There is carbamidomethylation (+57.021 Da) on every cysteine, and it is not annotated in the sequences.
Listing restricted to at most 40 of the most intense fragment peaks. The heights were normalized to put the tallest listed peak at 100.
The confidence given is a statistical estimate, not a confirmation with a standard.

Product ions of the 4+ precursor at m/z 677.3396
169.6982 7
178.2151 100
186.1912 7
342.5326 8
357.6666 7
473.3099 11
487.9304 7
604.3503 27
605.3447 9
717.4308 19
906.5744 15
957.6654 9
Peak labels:
| m/z | ion |
|---|---|
| 473.3099 | y4 |
| 604.3503 | y5 +M |
| 717.4308 | y6 +L |
Ranked matches:
* TTEQDLK[GG]EYFSTFGEVLMVQVK, probability 0.60
* none of these, probability 0.40
Observed mass: 2705.329 Da

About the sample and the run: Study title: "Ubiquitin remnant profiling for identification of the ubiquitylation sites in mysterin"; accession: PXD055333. Material from Homo sapiens was analysed. Sample details: strain: HEK293T; material: cells; genotype: mysterin RING finger mutant (H4014N) overexpression; extract: K-ε-GG ubiquitin remnant peptide enrichment. Cleavage enzyme: trypsin. The spectra come from Orbitrap Fusion Lumos, and fragmentation was by HCD.